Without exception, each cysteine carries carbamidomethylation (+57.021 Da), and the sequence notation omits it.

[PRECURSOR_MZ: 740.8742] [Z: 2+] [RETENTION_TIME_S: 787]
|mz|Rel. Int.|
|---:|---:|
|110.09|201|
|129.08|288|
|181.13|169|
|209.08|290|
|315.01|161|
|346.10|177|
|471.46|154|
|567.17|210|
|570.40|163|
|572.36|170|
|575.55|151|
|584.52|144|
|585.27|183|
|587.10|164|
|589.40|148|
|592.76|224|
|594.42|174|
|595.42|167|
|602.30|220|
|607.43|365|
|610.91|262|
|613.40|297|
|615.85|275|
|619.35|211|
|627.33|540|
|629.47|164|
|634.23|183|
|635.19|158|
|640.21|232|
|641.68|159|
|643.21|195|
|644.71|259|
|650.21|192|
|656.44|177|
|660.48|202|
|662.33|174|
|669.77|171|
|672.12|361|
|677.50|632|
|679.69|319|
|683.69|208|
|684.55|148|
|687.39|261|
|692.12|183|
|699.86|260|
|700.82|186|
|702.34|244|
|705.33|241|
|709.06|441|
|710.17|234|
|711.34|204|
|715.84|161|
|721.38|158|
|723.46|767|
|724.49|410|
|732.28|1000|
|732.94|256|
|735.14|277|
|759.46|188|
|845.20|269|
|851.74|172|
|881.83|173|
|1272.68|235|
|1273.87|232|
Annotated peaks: 662.33: y6; 759.46: y7 +P; 1272.68: y13; 672.12: y14^2 +A; 209.08: b2 +HA; 129.08: y1-H2O; 705.33: b8-NH3; 181.13: a2; 594.42: b7 or b13-H2O^2; 732.28: prec-H2O^2; 1273.87: y13 isotope
Peptide candidates:
  HAGAAGEKPDASLEK [tentative]
Measured neutral mass: 1479.734 Da

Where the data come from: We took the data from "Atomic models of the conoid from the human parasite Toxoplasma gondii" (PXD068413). The sample analysed here came from Toxoplasma gondii. Protease: trypsin. Mass spectrometer: Orbitrap Eclipse. Fragments were measured at unit resolution, so match them within 0.5 m/z.